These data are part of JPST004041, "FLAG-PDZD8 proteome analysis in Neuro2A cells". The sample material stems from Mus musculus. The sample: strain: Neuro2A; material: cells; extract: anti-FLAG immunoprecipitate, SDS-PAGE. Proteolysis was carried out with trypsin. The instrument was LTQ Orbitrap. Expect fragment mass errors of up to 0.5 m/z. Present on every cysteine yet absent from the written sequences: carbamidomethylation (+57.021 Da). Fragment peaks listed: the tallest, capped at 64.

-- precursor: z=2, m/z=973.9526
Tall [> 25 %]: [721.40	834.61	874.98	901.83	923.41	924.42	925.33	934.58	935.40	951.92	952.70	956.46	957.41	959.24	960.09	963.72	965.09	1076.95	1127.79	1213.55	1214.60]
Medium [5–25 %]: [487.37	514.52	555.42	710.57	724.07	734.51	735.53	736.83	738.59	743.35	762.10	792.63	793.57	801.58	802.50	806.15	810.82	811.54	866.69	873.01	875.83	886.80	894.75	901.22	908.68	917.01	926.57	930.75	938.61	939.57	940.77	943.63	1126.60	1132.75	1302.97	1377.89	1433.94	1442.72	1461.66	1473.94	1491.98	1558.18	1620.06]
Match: TPEEGGYSYEISEKTTR (confident, 99%)
PTMs: none; Calculated mass: 1945.8905 Da; Bond coverage: 10 of 16; Protein match: Microtubule-associated protein 1B (Map1b, P14873); Residues: 1945-1961
Fragment annotation: 874.98 (y15 2+); 923.41 (y16 2+); 834.61 (y7); 1213.55 (y10); 963.72 (y8); 965.09 (prec-H2O 2+); 721.40 (y6); 1620.06 (y14); 1126.60 (y9); 1433.94 (y12); 1442.72 (b13); 514.52 (b5); 734.51 (b7); 487.37 (y4-H2O)